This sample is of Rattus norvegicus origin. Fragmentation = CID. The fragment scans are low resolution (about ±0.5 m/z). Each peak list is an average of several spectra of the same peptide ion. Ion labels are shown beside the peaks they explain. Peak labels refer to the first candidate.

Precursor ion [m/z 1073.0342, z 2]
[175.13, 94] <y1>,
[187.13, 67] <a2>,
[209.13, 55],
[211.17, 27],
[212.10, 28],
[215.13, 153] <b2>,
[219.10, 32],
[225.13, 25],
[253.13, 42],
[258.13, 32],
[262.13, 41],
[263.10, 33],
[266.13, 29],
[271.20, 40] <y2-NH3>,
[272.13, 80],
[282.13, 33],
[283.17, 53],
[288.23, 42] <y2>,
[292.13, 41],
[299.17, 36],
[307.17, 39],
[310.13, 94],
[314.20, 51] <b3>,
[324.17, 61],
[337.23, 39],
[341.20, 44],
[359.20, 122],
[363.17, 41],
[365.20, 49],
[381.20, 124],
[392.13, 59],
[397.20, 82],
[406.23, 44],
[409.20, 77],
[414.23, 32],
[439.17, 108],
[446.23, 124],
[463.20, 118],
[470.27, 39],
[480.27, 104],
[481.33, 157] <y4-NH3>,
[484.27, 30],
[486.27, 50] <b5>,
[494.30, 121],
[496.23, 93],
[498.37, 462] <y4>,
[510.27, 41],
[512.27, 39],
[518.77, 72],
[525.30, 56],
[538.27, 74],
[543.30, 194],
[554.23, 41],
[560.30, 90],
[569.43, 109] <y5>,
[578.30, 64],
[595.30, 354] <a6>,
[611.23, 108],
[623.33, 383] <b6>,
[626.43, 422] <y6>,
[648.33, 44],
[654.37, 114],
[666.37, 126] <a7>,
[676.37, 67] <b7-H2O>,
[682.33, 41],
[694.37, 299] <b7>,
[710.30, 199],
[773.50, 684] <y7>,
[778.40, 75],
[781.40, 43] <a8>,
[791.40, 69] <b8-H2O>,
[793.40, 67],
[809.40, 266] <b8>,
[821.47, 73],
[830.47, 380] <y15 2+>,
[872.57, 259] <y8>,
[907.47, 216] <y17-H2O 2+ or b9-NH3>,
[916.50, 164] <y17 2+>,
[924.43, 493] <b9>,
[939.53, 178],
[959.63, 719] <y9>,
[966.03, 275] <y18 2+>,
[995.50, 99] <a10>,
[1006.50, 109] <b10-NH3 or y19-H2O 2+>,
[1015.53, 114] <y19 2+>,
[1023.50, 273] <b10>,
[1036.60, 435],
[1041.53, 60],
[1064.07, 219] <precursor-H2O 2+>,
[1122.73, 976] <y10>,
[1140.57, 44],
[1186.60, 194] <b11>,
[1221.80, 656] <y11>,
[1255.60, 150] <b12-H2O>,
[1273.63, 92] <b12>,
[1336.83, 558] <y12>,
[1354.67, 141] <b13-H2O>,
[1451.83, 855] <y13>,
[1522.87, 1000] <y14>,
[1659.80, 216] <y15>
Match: DVVGDHADDVYSVFGAPILR (firm)
Modifications: none; Elemental formula: C96H145N25O31; Calculated monoisotopic mass: 2144.0538 Da; Intensity explained: 74%; Protein: Liver carboxylesterase B-1 (Q63010); Position in protein: 461-480; Stretches of unproven order: G4-D5, P17-I18